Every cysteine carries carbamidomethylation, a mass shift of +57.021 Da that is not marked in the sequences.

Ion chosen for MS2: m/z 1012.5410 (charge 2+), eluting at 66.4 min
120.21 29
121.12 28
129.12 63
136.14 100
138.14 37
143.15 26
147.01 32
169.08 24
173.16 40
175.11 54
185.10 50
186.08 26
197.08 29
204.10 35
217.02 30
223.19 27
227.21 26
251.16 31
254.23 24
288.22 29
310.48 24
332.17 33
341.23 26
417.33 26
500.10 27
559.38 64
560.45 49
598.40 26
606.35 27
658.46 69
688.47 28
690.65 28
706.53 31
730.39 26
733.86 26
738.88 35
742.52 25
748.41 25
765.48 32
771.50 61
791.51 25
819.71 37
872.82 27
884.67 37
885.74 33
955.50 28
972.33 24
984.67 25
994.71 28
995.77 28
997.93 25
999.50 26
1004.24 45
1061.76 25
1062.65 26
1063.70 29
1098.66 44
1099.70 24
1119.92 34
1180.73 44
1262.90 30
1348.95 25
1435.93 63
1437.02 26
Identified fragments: 136.14 = imm(Y), 175.11 = y(1), 254.23 = b(3)-18, 559.38 = y(5), 658.46 = y(6), 771.50 = y(7), 884.67 = y(8), 997.93 = y(9), 999.50 = a(10), 1098.66 = y(10), 1099.70 = y(10) isotope, 1348.95 = y(12), 1435.93 = y(13), 1437.02 = y(13) isotope
Suggested sequence: ASIESTSSYTLLIVGNVNR, 0.98
PTMs: none
Chemical formula: C87H146N24O31
Mass error: +4.4 ppm
Share of listed intensity explained: 29%
Cleavages seen: 9 of 18
Organism: Homo sapiens
Observed mass: 2023.067 Da
Order taken from the database: A1-T6, S8-Y9, G15-N18

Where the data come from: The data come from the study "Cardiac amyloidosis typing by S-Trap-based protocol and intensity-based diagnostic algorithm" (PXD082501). The sample is from Homo sapiens. Sample conditions: material: endomyocardial biopsy, amyloid-rich microdissected area; clinical group: cardiac amyloidosis; extract: S-Trap tryptic digest. Proteins were proteolysed with trypsin. Acquisition: HCD on Orbitrap Fusion. The fragment scans are low resolution (about ±0.5 m/z).